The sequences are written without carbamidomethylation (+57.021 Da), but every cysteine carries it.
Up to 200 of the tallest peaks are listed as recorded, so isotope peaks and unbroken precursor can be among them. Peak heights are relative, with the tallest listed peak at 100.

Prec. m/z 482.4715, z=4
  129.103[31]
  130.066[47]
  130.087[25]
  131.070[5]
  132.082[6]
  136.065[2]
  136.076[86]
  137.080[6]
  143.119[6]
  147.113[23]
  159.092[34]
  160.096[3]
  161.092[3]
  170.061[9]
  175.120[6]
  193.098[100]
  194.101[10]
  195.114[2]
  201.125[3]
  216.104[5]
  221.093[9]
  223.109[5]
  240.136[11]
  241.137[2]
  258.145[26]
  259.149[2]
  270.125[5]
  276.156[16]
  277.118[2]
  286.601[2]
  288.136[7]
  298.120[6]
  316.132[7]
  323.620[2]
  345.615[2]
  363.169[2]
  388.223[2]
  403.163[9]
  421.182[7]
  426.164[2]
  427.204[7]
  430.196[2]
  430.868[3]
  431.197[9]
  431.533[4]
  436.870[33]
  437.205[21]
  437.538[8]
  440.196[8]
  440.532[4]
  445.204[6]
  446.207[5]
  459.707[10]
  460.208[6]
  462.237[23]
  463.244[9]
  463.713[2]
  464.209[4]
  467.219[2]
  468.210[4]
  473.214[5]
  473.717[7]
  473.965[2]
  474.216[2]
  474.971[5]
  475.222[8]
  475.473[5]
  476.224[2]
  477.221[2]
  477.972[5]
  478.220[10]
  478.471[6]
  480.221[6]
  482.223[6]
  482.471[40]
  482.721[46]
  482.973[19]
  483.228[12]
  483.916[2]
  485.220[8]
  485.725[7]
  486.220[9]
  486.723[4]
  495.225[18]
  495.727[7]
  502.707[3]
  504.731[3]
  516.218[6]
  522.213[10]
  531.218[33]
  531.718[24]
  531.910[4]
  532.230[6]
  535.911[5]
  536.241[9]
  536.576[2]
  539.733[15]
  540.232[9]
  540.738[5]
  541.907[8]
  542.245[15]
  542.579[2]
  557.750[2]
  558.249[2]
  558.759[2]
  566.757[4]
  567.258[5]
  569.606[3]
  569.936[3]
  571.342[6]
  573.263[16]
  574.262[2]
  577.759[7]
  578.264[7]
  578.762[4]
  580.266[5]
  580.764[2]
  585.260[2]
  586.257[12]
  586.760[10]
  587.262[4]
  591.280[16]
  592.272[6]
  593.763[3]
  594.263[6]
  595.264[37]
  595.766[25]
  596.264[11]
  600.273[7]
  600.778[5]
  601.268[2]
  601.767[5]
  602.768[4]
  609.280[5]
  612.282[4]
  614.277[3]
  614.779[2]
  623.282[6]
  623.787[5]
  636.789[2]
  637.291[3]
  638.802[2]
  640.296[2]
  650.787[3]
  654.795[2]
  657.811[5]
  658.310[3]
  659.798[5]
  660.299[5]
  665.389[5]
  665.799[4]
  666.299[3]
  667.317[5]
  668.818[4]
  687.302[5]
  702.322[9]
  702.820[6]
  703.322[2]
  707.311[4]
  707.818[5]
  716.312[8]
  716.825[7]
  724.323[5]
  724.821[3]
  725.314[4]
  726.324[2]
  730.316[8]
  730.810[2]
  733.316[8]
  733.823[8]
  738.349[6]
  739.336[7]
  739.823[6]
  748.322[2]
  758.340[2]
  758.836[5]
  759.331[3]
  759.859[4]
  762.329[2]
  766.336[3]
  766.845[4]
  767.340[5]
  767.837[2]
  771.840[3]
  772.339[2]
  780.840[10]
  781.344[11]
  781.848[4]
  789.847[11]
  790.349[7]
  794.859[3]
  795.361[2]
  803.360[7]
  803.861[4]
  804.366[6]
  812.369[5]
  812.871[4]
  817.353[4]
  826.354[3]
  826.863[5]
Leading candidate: GYTSWSLLDKFEWEK and a calcium ion in place of two protons (+37.947 Da), position not fixed by the fragments
P(correct): 0.90
Measured neutral mass: 1925.857 Da
Labelled peaks: 193.10 a2, 136.08 immonium Y, 130.07 y2-17^2, 482.72 precursor^4 isotope, 482.47 precursor^4, 595.26 b10^2, 159.09 immonium W, 129.10 y1-18, 258.15 y2-18, 130.09 y1-17, 595.77 b10^2 isotope, 147.11 y1, 462.24 y3, 482.97 precursor^4 2nd isotope, 276.16 y2, 573.26 y4-18, 591.28 y4, 586.26 b10-18^2, 483.23 precursor^4 3rd isotope, 596.26 b10^2 2nd isotope, 478.22 precursor-17^4, 586.76 b10-18^2 isotope, 194.10 a2 isotope, 536.24 y12^3 isotope, 221.09 b2, 463.24 y3 isotope, 733.32 b12^2, 733.82 b12^2 isotope, 803.36 y12^2, 288.14 internal EW-28, 316.13 internal EW, 478.47 precursor-17^4 isotope, 445.20 y3-17, 738.35 y5, 137.08 immonium Y isotope, 298.12 internal EW-18, 804.37 y12^2 2nd isotope, 660.30 b11-18^2 isotope, 477.97 precursor-18^4, 223.11 y3-17^2, 657.81 y10-18^2, 535.91 y12^3, 567.26 y8^2 isotope, 724.32 b12-18^2, 659.80 b11-18^2, 566.76 y8^2, 803.86 y12^2 isotope, 759.86 y11^2, 817.35 b13-18^2, 587.26 b10-18^2 2nd isotope, 201.13 internal SL, 826.35 b13^2, 160.10 immonium W isotope, 724.82 b12-18^2 isotope, 658.31 y10-18^2 isotope, 569.61 y13^3, 794.86 y12-17^2, 569.94 y13^3 isotope, 557.75 y8-18^2, 558.25 y8-18^2 isotope, 795.36 y12-17^2 isotope, 277.12 internal FE, 259.15 y2-18 isotope, 574.26 y4-18 isotope, 536.58 y12^3 2nd isotope

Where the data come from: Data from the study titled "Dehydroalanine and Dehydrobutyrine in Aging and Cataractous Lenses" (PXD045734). Source species: Homo sapiens. Proteins were subjected to digestion with trypsin. Fragmentation: HCD; instrument: Q Exactive.